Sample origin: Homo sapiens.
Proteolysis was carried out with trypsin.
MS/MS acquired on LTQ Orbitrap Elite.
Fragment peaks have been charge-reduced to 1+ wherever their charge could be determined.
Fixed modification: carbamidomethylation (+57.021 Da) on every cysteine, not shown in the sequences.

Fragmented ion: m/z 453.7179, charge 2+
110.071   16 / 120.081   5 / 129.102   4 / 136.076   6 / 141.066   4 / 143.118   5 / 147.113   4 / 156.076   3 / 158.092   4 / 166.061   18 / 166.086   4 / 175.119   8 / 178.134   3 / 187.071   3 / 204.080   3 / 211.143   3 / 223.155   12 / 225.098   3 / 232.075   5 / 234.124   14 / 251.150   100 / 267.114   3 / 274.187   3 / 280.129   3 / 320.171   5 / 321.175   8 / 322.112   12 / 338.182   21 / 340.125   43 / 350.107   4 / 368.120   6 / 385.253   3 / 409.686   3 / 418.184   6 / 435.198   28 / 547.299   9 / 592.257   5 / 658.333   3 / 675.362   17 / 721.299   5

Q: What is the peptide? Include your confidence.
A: ACQCLVR
Match confidence: 90%
Other contenders: nothing close

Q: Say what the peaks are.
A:
y5++	338.182
y5	675.362
y4	547.299
y1	175.119
b2	232.075
y1-NH3	158.092
y2	274.187
a2	204.080
y6-NH3++	409.686
y5-NH3	658.333

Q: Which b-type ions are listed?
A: b2.

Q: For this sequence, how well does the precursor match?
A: Taking 453.7178 as the calculated m/z, the error equals +0.1 ppm.

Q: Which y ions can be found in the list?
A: y1, y2, y4 and y5.